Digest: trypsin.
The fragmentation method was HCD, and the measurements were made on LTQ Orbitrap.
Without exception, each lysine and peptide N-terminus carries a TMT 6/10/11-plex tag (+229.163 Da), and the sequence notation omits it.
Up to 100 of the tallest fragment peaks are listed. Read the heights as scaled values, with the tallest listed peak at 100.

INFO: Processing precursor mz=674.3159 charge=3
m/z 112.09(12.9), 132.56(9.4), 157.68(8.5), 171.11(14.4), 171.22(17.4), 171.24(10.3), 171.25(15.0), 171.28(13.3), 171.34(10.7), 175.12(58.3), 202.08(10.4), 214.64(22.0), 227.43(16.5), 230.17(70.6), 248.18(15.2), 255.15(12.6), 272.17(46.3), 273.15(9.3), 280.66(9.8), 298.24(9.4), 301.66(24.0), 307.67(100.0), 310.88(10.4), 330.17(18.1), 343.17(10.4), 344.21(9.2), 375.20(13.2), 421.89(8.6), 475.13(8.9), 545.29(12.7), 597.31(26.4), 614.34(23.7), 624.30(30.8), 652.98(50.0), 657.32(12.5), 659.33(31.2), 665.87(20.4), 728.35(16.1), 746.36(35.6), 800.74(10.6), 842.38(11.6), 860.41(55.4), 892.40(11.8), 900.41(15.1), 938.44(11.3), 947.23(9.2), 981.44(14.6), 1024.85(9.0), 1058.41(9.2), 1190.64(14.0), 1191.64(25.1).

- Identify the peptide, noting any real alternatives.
  1. GGSNGGSNVGM[Oxidation]EDGERPR: very strong

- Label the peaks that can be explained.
  y1 175.12, y2 272.17, y3 2+ 214.64, y5 614.34, y5 2+ 307.67, b2 344.21, b4 545.29, b6 659.33, b7 746.36, b8 860.41, y2-NH3 255.15, y5-NH3 597.31, b7-H2O 728.35, p-CH4SO 3+ 652.98, internal-SN 202.08, internal-GER 343.17, R-NH3 immonium 112.09, tag ion 230.17

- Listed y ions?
  y1, y2, y3 and y5.

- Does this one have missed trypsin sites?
  Missed cleavages: none.